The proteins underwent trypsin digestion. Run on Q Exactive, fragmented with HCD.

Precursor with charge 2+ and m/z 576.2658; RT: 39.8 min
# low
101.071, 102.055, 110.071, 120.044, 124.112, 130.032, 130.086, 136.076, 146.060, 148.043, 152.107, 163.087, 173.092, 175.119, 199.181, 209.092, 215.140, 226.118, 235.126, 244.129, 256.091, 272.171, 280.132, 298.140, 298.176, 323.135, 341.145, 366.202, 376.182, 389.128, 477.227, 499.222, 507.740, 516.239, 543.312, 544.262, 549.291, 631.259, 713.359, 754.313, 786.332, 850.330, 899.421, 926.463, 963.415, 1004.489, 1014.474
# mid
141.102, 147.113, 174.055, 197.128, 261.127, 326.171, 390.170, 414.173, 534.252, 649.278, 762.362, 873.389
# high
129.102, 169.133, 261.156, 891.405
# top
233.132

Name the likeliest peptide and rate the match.
1) M[Oxidation]IELDGTDNK (confident, 99%)

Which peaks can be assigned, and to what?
{"102.055": "immonium E", "129.102": "y(1)-H2O", "130.086": "y(1)-NH3", "147.113": "y(1)", "197.128": "b(2)-CH4SO", "233.132": "a(2)", "244.129": "y(2)-NH3", "261.127": "b(2)", "261.156": "y(2)", "326.171": "b(3)-CH4SO", "376.182": "y(3)", "389.128": "internal DGTD", "390.170": "b(3)", "477.227": "y(4)", "516.239": "y(5)-H2O", "534.252": "y(5)", "649.278": "y(6)", "762.362": "y(7)", "873.389": "y(8)-H2O", "891.405": "y(8)", "1004.489": "y(9)"}

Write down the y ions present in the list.
y1, y2, y3, y4, y5, y6, y7, y8 and y9.